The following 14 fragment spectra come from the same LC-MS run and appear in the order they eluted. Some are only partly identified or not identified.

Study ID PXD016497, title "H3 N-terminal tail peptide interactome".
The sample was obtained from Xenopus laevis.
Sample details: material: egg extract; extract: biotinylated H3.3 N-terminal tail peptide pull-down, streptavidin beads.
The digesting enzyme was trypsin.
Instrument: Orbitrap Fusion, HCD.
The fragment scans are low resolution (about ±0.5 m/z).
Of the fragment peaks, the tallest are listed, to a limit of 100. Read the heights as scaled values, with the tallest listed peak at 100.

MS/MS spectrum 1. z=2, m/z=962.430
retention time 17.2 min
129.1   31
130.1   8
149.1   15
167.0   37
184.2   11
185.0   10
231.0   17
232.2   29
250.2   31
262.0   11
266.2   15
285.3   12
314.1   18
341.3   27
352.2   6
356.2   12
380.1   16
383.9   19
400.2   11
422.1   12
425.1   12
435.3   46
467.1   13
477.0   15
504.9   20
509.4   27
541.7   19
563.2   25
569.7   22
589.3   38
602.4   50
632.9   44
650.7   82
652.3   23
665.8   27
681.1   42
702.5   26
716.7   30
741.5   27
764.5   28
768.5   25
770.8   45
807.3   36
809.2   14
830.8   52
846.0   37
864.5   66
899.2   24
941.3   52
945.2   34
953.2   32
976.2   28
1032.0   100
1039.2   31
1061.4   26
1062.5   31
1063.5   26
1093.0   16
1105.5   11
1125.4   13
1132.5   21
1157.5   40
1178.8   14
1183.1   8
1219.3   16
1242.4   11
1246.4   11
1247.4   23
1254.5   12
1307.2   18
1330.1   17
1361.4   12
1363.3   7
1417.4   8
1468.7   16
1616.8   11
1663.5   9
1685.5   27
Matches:
* QMNSTDNAPSNISGASSNK via the M+1 peak - very strong
Modified residues: none
Calculated monoisotopic mass: 1921.8436 Da
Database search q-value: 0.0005
Protein's organism: Xenopus laevis
Fragment annotation:
* 129.1 = y1-H2O+
* 232.2 = a2+
* 356.2 = b3-H2O+
* 435.3 = y4+
* 563.2 = y6+
* 681.1 = y14++
* 941.3 = b9-H2O+
* 953.2 = precursor-H2O++
* 1061.4 = y11+
* 1132.5 = y12+
* 1246.4 = y13+
* 1361.4 = y14+
* 1417.4 = b14+

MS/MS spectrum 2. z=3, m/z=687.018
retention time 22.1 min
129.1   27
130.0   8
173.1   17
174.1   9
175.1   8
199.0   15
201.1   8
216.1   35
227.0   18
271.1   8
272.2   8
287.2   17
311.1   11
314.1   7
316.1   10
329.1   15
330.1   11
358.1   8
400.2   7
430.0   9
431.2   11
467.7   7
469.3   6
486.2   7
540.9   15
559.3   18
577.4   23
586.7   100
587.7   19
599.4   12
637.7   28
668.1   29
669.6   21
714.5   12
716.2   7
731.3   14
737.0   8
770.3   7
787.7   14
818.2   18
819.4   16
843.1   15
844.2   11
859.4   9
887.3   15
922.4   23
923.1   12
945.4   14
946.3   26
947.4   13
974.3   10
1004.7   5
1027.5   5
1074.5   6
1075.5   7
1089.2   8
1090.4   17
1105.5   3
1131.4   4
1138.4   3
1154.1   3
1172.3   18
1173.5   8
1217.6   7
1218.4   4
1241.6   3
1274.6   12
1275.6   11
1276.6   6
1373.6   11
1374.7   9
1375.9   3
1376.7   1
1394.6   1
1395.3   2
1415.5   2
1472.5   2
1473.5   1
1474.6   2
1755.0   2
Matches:
* SQAAQTVVGKDGVSTAEASPR - very strong
Modified residues: none
Calculated monoisotopic mass: 2058.0342 Da
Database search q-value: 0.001
Protein's organism: Xenopus laevis
Cleavage: one end was not made by the enzyme
Fragment annotation:
* 199.0 = b2-NH3+
* 216.1 = b2+
* 287.2 = b3+
* 358.1 = b4+
* 469.3 = b5-NH3+
* 486.2 = b5+
* 559.3 = y5+
* 637.7 = y13++
* 714.5 = y7-NH3+
* 731.3 = y7+
* 737.0 = y15++
* 787.7 = y16++
* 818.2 = y8+
* 887.3 = y18++
* 922.4 = y19++
* 974.3 = y10+
* 1217.6 = y12+
* 1218.4 = y12+ 13C
* 1241.6 = b13+
* 1274.6 = y13+
* 1275.6 = y13+ 13C
* 1373.6 = y14+
* 1374.7 = y14+ 13C
* 1755.0 = y18-H2O+

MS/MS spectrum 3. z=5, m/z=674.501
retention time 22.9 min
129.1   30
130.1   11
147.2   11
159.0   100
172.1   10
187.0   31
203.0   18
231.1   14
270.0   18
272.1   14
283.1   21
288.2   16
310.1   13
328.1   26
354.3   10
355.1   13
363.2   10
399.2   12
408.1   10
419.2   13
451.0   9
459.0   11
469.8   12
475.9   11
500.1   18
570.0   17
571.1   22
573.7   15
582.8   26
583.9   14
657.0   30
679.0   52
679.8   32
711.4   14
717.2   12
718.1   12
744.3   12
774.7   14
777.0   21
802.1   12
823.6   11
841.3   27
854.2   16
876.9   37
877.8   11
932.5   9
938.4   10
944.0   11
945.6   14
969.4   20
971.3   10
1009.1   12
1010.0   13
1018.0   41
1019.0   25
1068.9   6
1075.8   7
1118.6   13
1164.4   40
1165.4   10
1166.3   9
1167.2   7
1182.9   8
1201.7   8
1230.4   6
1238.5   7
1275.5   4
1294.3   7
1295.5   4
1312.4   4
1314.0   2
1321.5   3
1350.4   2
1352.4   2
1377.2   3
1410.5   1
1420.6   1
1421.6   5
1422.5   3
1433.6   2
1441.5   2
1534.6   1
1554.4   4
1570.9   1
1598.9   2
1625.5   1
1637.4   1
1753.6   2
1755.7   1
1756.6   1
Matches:
* SVTEPTEMQESNPGQAEMKEPETEHAHSEK via the M+1 peak - very strong
Modified residues: none
Calculated monoisotopic mass: 3366.4616 Da
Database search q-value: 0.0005
Fragment annotation:
* 129.1 = y1-H2O+
* 159.0 = a2+
* 187.0 = b2+
* 270.0 = b3-H2O+
* 288.2 = b3+
* 363.2 = y3+
* 399.2 = b4-H2O+
* 419.2 = y7++
* 469.8 = y8++
* 500.1 = y4+
* 571.1 = y5+
* 582.8 = y10++
* 679.0 = y18+++
* 717.2 = y19+++
* 744.3 = b7+
* 777.0 = y13++
* 841.3 = y14++
* 876.9 = y15++
* 938.4 = y8+
* 969.4 = y17++
* 1009.1 = y18-H2O++
* 1018.0 = y18++
* 1118.6 = y20++
* 1164.4 = y10+
* 1165.4 = y10+ 13C
* 1182.9 = y21++
* 1275.5 = y11-H2O+
* 1312.4 = y23++
* 1321.5 = b24-H2O++
* 1377.2 = y24++
* 1421.6 = y12+
* 1422.5 = y12+ 13C

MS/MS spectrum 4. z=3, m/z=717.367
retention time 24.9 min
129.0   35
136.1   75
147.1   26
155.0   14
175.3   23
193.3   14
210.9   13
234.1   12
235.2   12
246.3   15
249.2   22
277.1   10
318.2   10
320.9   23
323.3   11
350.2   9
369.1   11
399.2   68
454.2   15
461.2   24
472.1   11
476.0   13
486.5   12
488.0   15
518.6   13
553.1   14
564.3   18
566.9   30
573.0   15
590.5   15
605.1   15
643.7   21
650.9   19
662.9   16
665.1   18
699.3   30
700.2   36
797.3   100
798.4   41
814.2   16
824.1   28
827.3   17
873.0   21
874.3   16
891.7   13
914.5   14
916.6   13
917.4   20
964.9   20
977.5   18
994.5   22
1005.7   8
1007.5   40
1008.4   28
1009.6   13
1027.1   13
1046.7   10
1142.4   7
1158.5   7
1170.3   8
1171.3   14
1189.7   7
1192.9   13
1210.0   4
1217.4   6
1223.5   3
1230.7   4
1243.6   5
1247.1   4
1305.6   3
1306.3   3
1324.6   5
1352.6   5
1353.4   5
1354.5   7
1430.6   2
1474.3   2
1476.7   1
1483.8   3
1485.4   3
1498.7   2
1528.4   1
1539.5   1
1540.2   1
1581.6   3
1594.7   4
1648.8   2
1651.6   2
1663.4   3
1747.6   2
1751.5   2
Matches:
* YGPSVGQHMGKPLPPDNQVK via the M+1 peak - very strong
Modified residues: none
Calculated monoisotopic mass: 2148.0786 Da
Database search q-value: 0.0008
Fragment annotation:
* 129.0 = y1-H2O+
* 136.1 = imm Y
* 147.1 = y1+
* 246.3 = y2+
* 318.2 = b3+
* 399.2 = y7++
* 488.0 = y13+++ or y4+
* 643.7 = y18+++
* 700.2 = y6+
* 797.3 = y7+
* 798.4 = y7+ 13C
* 873.0 = y16++
* 916.6 = y17++
* 964.9 = y18++
* 1007.5 = y9+
* 1008.4 = y9+ 13C
* 1142.4 = b11+
* 1305.6 = y12-H2O+
* 1352.6 = b13+

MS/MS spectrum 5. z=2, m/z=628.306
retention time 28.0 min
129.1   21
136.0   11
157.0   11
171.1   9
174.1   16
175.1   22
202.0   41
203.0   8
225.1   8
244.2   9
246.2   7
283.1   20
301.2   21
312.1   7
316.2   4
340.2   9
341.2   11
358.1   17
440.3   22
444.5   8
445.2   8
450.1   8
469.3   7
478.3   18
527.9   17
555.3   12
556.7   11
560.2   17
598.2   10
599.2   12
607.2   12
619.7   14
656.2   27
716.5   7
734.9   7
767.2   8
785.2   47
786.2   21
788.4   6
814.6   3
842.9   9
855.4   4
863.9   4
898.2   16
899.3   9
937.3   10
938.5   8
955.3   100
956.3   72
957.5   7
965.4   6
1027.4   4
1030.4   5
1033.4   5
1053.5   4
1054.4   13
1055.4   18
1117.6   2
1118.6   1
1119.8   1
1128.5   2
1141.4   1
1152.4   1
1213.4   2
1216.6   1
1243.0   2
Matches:
* NSVGIETDQHR - very strong
Modified residues: none
Calculated monoisotopic mass: 1254.5953 Da
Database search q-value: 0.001
Cleavage: one end was not made by the enzyme
Fragment annotation:
* 157.0 = y1-H2O+
* 174.1 = a2+
* 175.1 = y1+
* 202.0 = b2+
* 283.1 = b3-H2O+
* 301.2 = b3+
* 312.1 = y2+
* 340.2 = b4-H2O+
* 341.2 = b4-NH3+
* 358.1 = b4+
* 440.3 = y3+
* 469.3 = y8-H2O++
* 478.3 = y8++
* 527.9 = y9++
* 555.3 = y4+
* 656.2 = y5+
* 767.2 = y6-H2O+
* 785.2 = y6+
* 786.2 = y6+ 13C
* 788.4 = a8+
* 898.2 = y7+
* 899.3 = y7+ 13C
* 937.3 = y8-H2O+
* 955.3 = y8+
* 956.3 = y8+ 13C
* 1053.5 = a10+
* 1054.4 = y9+
* 1141.4 = y10+

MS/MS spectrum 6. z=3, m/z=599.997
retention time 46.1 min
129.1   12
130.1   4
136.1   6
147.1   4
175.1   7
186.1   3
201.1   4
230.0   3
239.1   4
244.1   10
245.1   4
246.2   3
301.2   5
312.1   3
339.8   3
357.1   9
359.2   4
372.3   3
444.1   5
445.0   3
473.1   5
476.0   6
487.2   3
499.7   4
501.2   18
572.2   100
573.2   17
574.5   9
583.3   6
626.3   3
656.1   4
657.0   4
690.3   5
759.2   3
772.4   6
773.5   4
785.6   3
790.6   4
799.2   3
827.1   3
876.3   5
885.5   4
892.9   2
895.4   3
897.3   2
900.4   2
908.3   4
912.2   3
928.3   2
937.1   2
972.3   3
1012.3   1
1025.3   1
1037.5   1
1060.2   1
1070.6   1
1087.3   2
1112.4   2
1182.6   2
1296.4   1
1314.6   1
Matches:
* NEDKQPSILDALTKPK via the M+1 peak - very strong
Modified residues: none
Calculated monoisotopic mass: 1795.9680 Da
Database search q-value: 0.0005
Protein's organism: Xenopus laevis
Fragment annotation:
* 129.1 = y1-H2O+
* 147.1 = y1+
* 244.1 = y2+ or b2+
* 357.1 = b6++ or y10-NH3+++
* 359.2 = b3+
* 372.3 = y3+
* 473.1 = y4+
* 487.2 = b4+
* 499.7 = y9++
* 656.1 = y12++
* 772.4 = y7+
* 799.2 = b7+
* 885.5 = y8+
* 895.4 = b8-NH3+
* 1182.6 = y11+

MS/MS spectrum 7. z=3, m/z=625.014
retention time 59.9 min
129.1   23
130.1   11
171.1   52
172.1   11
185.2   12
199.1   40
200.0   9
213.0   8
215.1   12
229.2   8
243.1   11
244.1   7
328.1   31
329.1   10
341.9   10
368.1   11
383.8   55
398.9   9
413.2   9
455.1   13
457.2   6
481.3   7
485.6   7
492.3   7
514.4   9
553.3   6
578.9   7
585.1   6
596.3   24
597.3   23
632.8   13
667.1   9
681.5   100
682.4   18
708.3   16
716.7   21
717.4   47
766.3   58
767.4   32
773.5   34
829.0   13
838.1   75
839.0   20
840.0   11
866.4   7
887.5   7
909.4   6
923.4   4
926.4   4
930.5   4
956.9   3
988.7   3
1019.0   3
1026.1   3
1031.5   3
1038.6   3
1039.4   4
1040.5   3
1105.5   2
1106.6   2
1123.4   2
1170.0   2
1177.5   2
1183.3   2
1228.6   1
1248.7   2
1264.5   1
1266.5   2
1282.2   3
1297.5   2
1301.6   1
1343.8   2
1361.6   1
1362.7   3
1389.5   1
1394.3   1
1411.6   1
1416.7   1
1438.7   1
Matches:
* VVEIAPAAQLDPQLRD(-18.01)R - moderate
Fragment annotation:
* 171.1 = a2+
* 199.1 = b2+
* 215.1 = y3++
* 328.1 = b3+
* 383.8 = y6++
* 398.9 = y10+++
* 413.2 = a4+
* 632.8 = y11++
* 667.1 = b13++
* 681.5 = y12++
* 708.3 = y13-NH3++ or y13-H2O++
* 716.7 = y13++
* 766.3 = y6+
* 767.4 = y6+ 13C
* 773.5 = y14++
* 829.0 = y15-H2O++
* 838.1 = y15++
* 887.5 = y16++
* 1105.5 = y9-NH3+
* 1264.5 = y11+
* 1361.6 = y12+

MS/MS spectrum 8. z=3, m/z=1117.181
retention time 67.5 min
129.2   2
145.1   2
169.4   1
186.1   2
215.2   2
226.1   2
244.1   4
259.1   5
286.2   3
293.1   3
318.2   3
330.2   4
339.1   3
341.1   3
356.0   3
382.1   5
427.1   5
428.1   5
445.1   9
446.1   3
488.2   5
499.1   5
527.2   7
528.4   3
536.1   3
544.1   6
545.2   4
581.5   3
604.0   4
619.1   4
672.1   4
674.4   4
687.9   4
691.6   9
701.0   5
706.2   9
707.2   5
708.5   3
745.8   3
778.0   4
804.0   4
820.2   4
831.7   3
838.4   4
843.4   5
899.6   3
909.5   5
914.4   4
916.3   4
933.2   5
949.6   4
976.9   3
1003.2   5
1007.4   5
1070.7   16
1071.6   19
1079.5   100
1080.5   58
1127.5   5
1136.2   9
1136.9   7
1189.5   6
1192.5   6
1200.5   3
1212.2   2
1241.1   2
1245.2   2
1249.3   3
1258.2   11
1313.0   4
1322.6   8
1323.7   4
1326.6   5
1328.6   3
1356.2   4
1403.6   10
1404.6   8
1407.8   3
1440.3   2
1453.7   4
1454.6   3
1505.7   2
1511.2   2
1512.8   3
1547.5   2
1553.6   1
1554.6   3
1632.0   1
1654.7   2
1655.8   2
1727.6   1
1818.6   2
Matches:
* SGNADVYENEIPGGQYTN(+0.98)LHFQAHSMGLGNK - moderate
* SGNADVYENEIPGGQ(+0.98)YTNLHFQAHSMGLGNK - very weak
Positional isomers that this scan does not fully resolve.
Fragment annotation (first sequence):
* 145.1 = b2+
* 244.1 = y2-NH3+
* 259.1 = b3+
* 318.2 = y3+
* 330.2 = b4+
* 427.1 = b5-H2O+
* 445.1 = b5+
* 446.1 = b5+ 13C
* 488.2 = y5+
* 527.2 = b6-NH3+
* 544.1 = b6+
* 706.2 = y7+
* 778.0 = y14++
* 843.4 = y8+
* 914.4 = y9+
* 1070.7 = y20-H2O++
* 1079.5 = y20++ or b10+
* 1136.2 = y21++
* 1189.5 = y11+
* 1192.5 = b11+
* 1200.5 = y22++
* 1326.6 = y12+
* 1328.6 = b13-H2O+
* 1403.6 = b14+ or y25++
* 1554.6 = y14+

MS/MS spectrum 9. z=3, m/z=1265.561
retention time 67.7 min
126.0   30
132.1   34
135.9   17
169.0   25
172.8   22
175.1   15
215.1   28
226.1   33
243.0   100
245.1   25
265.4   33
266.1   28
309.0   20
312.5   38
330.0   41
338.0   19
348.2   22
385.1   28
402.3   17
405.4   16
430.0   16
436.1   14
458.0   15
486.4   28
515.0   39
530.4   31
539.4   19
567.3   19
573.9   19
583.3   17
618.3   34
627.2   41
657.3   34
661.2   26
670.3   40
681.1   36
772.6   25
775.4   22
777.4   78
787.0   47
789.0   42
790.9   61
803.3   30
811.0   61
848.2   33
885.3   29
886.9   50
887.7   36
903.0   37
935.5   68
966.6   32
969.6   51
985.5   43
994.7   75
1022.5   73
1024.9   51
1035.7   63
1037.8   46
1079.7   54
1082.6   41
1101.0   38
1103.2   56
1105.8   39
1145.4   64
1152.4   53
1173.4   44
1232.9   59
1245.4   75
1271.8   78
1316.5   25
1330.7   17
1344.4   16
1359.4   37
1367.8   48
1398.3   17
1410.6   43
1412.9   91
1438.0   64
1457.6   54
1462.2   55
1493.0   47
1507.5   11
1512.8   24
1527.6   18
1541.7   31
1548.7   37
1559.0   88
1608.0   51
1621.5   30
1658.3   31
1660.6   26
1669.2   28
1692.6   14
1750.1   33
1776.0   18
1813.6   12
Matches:
* NQSQGYNQWQQQGQYWGQKPWSQQYHQGYY via the M+1 peak - strong
Modified residues: none
Calculated monoisotopic mass: 3792.6519 Da
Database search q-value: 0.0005
Fragment annotation:
* 135.9 = imm Y
* 215.1 = a2+
* 243.0 = b2+
* 330.0 = b3+
* 402.3 = y3+
* 458.0 = b4+
* 515.0 = b5+
* 530.4 = y4+
* 661.2 = b6-NH3+
* 775.4 = b7-NH3+
* 885.3 = y14++
* 1105.8 = b18++
* 1152.4 = y18++
* 1173.4 = y9+
* 1344.4 = y21++ or b11-H2O+
* 1359.4 = y10+
* 1438.0 = y22++
* 1559.0 = y24++
* 1669.2 = y26++

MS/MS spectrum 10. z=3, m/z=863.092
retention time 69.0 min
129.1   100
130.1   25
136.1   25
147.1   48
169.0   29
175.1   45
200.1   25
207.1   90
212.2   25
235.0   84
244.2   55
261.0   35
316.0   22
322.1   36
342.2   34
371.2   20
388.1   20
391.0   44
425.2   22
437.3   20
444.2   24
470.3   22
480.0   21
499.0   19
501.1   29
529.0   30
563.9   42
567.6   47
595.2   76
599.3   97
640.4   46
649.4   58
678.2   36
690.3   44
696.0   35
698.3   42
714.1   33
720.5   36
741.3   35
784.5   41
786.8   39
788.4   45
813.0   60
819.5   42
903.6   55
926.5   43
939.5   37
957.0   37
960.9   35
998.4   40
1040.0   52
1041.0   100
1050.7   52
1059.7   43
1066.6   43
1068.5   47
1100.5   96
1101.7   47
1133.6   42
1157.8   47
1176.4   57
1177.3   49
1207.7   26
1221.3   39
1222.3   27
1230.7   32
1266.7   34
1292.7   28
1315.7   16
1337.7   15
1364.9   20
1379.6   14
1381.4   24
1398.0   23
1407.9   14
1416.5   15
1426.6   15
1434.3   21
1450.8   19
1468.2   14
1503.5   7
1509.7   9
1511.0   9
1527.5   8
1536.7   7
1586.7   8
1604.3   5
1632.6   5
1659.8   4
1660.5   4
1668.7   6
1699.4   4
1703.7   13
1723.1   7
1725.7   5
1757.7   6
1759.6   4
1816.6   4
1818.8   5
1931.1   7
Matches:
* SFSSVGTDHRDLLASSLAFGNYNK via the M+1 peak - very strong
Modified residues: none
Calculated monoisotopic mass: 2585.2510 Da
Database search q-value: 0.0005
Fragment annotation:
* 129.1 = y1-H2O+
* 136.1 = imm Y
* 147.1 = y1+
* 207.1 = a2+
* 235.0 = b2+
* 261.0 = y2+
* 322.1 = b3+
* 595.2 = y5+
* 903.6 = y16++
* 926.5 = y8+
* 960.9 = y17++
* 1040.0 = y19++
* 1100.5 = y10+
* 1101.7 = y10+ 13C
* 1176.4 = y22++
* 1668.7 = y15+

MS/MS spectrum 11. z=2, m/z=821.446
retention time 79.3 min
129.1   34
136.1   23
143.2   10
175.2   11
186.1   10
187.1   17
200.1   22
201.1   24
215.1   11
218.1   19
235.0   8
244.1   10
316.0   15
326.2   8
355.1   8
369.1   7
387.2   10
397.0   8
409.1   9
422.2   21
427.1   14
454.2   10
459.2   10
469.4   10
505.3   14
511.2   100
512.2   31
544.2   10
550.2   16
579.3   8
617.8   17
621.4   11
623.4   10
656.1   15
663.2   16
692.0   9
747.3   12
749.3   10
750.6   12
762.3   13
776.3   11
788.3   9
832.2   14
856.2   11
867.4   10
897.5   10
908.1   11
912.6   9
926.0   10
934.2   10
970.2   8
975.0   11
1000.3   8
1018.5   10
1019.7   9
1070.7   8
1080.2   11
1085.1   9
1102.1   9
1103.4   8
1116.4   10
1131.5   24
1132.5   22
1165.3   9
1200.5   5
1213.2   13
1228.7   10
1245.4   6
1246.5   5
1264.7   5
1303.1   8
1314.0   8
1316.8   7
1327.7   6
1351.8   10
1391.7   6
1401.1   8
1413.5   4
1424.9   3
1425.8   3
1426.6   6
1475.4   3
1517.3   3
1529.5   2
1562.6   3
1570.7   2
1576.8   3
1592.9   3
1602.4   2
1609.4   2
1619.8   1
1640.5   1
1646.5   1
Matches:
* ADEAYLIGKGLPPVQA - very strong
Modified residues: none
Calculated monoisotopic mass: 1640.8774 Da
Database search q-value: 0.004
Cleavage: one end was not made by the enzyme
Fragment annotation:
* 136.1 = imm Y
* 187.1 = b2+
* 200.1 = y2-H2O+
* 201.1 = y2-NH3+
* 218.1 = y2+
* 316.0 = b3+
* 369.1 = b4-H2O+
* 387.2 = b4+
* 511.2 = y5+
* 512.2 = y5+ 13C
* 550.2 = b5+
* 663.2 = b6+
* 776.3 = b7+
* 1000.3 = b10-H2O+
* 1018.5 = b10+
* 1131.5 = b11+
* 1228.7 = b12+
* 1424.9 = b14+
* 1570.7 = y15+

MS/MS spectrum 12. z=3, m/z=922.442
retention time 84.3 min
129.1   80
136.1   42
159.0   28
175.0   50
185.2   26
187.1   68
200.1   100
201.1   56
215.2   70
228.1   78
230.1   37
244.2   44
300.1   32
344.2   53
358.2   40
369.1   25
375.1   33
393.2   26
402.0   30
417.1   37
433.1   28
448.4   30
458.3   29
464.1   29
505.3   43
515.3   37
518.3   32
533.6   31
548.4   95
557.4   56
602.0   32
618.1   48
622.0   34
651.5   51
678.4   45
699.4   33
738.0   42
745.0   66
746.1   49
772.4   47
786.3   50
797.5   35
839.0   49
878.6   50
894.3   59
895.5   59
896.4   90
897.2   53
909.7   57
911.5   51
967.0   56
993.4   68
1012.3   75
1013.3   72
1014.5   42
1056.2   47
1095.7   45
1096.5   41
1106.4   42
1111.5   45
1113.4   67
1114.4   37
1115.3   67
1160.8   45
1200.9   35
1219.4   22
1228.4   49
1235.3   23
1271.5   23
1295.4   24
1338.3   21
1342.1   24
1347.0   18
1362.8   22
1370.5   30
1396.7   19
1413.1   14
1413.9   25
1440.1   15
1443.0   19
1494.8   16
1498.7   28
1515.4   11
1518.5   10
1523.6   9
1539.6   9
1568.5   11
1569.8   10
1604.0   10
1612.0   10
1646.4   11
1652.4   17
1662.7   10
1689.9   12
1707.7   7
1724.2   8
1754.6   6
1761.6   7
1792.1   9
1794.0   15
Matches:
* NIMEKEPAVTIEIDATNPGYDAW(+31.99)R - strong
Modified residues: dioxidation on W23
Calculated monoisotopic mass: 2764.3014 Da
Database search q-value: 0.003
Protein's organism: Xenopus laevis
Fragment annotation:
* 136.1 = imm Y
* 175.0 = y1+
* 200.1 = a2+
* 228.1 = b2+
* 375.1 = y2-H2O+
* 393.2 = y2+
* 464.1 = y3+
* 557.4 = b10++
* 678.4 = b12++
* 878.6 = b16++
* 896.4 = y7+
* 1012.3 = b9+ or b19++
* 1111.5 = y9+
* 1113.4 = b10+
* 1114.4 = b10+ 13C
* 1539.6 = y13+

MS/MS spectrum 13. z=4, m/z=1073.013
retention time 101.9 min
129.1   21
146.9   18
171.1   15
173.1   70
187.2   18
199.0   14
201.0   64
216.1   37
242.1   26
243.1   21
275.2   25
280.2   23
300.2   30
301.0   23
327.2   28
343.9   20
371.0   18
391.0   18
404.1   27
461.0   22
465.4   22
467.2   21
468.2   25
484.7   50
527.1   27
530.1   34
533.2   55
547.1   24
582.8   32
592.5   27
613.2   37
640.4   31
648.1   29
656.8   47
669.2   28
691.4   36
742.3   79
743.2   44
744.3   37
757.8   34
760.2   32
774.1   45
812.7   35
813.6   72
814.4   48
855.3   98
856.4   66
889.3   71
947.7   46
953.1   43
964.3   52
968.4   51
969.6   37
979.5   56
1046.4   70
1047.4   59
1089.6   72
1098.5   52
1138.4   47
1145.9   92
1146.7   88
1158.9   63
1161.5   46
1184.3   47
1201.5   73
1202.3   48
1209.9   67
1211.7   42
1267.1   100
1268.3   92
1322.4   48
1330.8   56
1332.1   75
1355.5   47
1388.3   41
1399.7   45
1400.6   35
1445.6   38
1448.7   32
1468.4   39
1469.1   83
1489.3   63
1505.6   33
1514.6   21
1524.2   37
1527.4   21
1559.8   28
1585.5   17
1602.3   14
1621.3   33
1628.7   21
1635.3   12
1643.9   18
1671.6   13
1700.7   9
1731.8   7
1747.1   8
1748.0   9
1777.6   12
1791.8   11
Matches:
* AAHYGLELLESQSDLQNQLEEQRNEMTGTIENLEQEK via the M+1 peak - strong
Modified residues: none
Calculated monoisotopic mass: 4287.0237 Da
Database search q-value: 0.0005
Fragment annotation:
* 129.1 = y1-H2O+
* 146.9 = y1+
* 280.2 = b3+
* 404.1 = y3+
* 484.7 = b9++
* 533.2 = y4+
* 613.2 = b6+
* 656.8 = b12++
* 742.3 = b7+
* 743.2 = b7+ 13C
* 757.8 = b14++
* 760.2 = y6+
* 855.3 = b8+
* 856.4 = b8+ 13C
* 889.3 = y7+
* 968.4 = b9+
* 969.6 = b9+ 13C
* 1089.6 = y18++
* 1145.9 = y19++
* 1209.9 = y20++
* 1267.1 = y21++
* 1399.7 = b13+
* 1400.6 = b13+ 13C
* 1445.6 = y24++
* 1448.7 = b25++
* 1514.6 = b14+
* 1643.9 = b29++
* 1700.7 = b30++
* 1791.8 = y15+

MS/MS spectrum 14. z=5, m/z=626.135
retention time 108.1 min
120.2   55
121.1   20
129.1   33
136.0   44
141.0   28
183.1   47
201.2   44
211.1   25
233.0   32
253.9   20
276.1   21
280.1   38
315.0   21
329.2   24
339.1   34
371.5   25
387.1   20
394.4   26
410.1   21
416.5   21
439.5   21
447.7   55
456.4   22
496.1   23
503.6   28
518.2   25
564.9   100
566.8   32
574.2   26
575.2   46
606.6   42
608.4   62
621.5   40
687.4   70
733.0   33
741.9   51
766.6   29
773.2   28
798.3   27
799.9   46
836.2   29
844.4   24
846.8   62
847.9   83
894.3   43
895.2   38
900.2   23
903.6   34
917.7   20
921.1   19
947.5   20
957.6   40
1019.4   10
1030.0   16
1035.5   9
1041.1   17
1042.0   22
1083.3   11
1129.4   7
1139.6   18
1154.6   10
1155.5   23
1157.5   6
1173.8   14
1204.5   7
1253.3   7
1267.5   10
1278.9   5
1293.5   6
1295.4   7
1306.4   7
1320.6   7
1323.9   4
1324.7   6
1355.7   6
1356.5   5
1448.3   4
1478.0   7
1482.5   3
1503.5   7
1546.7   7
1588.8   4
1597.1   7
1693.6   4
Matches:
* LPTVYLVDSGGAFLPLQAELFPDKQHGGR via the M+1 peak - strong
Modified residues: none
Calculated monoisotopic mass: 3124.6346 Da
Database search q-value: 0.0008
Fragment annotation:
* 120.2 = imm F
* 136.0 = imm Y
* 183.1 = a2+
* 211.1 = b2+
* 447.7 = y8++
* 574.2 = b5+
* 687.4 = b6+
* 741.9 = y13++
* 798.3 = y14++
* 846.8 = y15++
* 894.3 = y8+
* 903.6 = y16++
* 1041.1 = y19++
* 1154.6 = y10+
* 1155.5 = b12-H2O+
* 1173.8 = b12+
* 1320.6 = b13+